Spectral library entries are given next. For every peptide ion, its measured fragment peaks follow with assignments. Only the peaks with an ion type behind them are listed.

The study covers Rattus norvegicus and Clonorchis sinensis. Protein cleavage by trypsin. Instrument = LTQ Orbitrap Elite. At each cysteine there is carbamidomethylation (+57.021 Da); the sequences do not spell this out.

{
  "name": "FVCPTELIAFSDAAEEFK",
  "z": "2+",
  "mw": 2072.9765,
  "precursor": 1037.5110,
  "mz_array": [102.0556, 120.0816, 129.1032, 130.0872, 133.0439, 147.1136, 219.1507, 247.1458, 258.1106, 274.1042, 276.1722, 294.1832, 306.1463, 310.1417, 326.1713, 328.1526, 330.1308, 341.1298, 344.1855, 345.1440, 350.1378, 359.1398, 401.1698, 405.2173, 407.1767, 421.1737, 423.2271, 441.2382, 488.1849, 534.2623, 552.2722, 554.3179, 605.2931, 623.3096, 694.3453, 809.3683, 896.4171, 1043.4724, 1114.5167, 1227.5795],
  "intensity_array": [68, 931, 194, 128, 999, 211, 725, 292, 38, 114, 40, 336, 47, 295, 51, 504, 100, 135, 97, 92, 74, 168, 57, 160, 114, 99, 121, 345, 163, 92, 118, 74, 42, 123, 117, 51, 87, 54, 97, 58],
  "assignment": ["Imm-E", "Imm-F", "y1-H2O", "y1-NH3", "Imm-C(cam)", "y1", "a2", "b2", "internal DAA", "internal SDA", "y2-H2O", "y2", "internal AFS", "internal PTE-H2O", "internal TEL-H2O", "internal PTE", "internal AEE", "internal CPT-H2O", "internal TEL", "internal SDAA", "internal FSD", "internal CPT", "internal AAEE", "y3-H2O", "b3", "internal AFSD", "y3", "internal PTEL", "internal CPTE", "y4-H2O", "y4", "internal PTELI", "y5-H2O", "y5", "y6", "y7", "y8", "y9", "y10", "y11"]
}
Probability correct: 0.99